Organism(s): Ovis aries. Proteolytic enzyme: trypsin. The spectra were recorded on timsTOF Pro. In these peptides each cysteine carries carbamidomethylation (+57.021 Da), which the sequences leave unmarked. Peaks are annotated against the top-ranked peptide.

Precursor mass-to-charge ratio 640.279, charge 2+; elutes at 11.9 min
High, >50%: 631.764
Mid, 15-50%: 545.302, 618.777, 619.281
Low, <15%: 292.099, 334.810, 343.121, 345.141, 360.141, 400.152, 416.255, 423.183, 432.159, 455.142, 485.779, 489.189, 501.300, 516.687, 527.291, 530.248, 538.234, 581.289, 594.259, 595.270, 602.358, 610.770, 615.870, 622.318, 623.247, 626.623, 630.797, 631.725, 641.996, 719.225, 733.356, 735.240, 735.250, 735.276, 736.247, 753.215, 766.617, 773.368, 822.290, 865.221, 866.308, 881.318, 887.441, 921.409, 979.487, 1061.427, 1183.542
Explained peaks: 416.255 y3+ +QIR, 545.302 y4+ +E, 360.141 b2+ +(+43.01)-CR, 489.189 b3+ +E, 735.250 b5+ +MD, 527.291 y4-H2O+, 773.368 y6-H2O+, 530.248 y8-NH3++, 343.121 b2-NH3+, 631.764 precursor-NH3++
ID: (+43.01)-CREMDEQIR - highly likely, 85%
Modifications: carbamylation on the N-terminus | Molecular formula: C48H82N18O19S2 | Theoretical neutral mass: 1278.5445 Da | Matched intensity: 44% | Measured neutral mass: 1278.543 Da | Residues the ladder does not order: C1-R2, M4-D5, Q7-R9